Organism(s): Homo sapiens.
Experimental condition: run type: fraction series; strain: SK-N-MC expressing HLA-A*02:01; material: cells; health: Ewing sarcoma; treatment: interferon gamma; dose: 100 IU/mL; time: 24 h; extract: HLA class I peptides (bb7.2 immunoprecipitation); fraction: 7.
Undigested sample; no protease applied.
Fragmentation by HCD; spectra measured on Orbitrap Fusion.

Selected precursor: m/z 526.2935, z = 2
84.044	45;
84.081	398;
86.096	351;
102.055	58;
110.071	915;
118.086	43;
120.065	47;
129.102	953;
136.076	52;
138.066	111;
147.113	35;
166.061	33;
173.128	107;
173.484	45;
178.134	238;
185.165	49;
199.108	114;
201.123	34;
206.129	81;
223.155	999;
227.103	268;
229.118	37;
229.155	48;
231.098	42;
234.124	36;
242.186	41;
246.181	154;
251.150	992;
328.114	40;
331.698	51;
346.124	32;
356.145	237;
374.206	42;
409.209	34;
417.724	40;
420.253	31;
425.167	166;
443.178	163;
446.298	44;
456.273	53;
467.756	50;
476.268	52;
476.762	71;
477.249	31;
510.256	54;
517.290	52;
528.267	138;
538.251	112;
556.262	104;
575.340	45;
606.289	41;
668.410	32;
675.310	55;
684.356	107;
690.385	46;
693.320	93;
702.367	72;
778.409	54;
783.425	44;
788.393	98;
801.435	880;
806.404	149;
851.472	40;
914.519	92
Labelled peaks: 118.09 y1+, 246.18 y2+, 446.30 y4+, 575.34 y5+, 801.44 y7+, 914.52 y8+, 251.15 b2+, 477.25 b4+, 606.29 b5+, 693.32 b6+, 806.40 b7+, 467.76 b8++, 229.16 y2-NH3+, 783.43 y7-H2O+, 675.31 b6-H2O+, 788.39 b7-H2O+, 223.16 a2+, 778.41 a7+, 517.29 parent-H2O++, 173.13 internal SL-CO, 199.11 internal PE-CO, 201.12 internal SL, 227.10 internal PE, 242.19 internal LK, 328.11 internal EES-H2O, 346.12 internal EES, 356.15 internal PEE, 443.18 internal PEES, 556.26 internal PEESL, 684.36 internal PEESLK, 84.04 immonium E-H2O, 84.08 immonium K-NH3, 86.10 immonium L/I, 102.06 immonium E, 110.07 immonium H
ID: HLPEESLKV
Posterior probability: 99%
Elemental formula: C47H78N12O15
Theoretical neutral mass: 1050.5710 Da
Protein's organism: Homo sapiens
Observed mass: 1050.572 Da